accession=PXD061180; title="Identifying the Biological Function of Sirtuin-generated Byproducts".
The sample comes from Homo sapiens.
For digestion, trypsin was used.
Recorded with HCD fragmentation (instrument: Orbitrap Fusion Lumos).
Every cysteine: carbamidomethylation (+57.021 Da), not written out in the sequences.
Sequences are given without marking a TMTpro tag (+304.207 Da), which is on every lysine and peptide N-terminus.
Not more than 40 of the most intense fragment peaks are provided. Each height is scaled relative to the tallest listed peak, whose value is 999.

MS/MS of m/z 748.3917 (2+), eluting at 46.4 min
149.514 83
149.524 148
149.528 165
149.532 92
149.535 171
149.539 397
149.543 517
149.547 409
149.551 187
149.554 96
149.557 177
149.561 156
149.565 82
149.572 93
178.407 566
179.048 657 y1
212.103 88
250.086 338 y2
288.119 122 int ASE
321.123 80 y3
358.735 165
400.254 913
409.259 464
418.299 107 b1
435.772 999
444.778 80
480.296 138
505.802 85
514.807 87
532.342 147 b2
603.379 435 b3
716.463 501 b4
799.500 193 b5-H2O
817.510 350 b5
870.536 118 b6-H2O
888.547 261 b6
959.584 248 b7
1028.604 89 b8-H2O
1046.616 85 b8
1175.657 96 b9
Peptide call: INALTAASEAAC
Confidence in the match: 99%
Share of listed intensity explained: 38%; Protein match: T-complex protein 1 subunit eta (CCT7, Q99832); Protein positions: 500-511; Taxon: Homo sapiens; Specificity: one end was not made by the enzyme; Residues whose order the peaks leave open: none